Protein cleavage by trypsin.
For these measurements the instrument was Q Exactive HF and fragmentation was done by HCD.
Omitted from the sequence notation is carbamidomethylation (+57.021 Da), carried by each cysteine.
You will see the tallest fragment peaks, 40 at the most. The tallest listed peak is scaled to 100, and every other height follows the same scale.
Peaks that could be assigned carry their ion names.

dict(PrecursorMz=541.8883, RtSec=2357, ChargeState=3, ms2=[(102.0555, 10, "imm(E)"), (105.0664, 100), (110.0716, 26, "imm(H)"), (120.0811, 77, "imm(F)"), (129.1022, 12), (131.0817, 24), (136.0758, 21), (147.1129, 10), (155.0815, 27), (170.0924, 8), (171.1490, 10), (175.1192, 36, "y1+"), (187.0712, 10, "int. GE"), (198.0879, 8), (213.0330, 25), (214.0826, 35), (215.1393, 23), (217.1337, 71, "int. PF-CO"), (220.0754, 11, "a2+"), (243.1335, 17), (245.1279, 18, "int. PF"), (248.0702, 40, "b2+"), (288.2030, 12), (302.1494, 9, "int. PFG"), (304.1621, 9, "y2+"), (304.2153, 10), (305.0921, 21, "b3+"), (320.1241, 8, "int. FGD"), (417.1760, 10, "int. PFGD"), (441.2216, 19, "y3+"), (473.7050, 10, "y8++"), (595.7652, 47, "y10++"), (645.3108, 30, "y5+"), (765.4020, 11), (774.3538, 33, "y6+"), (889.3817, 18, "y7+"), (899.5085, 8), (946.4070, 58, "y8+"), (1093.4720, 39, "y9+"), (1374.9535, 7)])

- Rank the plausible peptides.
  1. SCGEPFGDEGFHER (confident, 99%)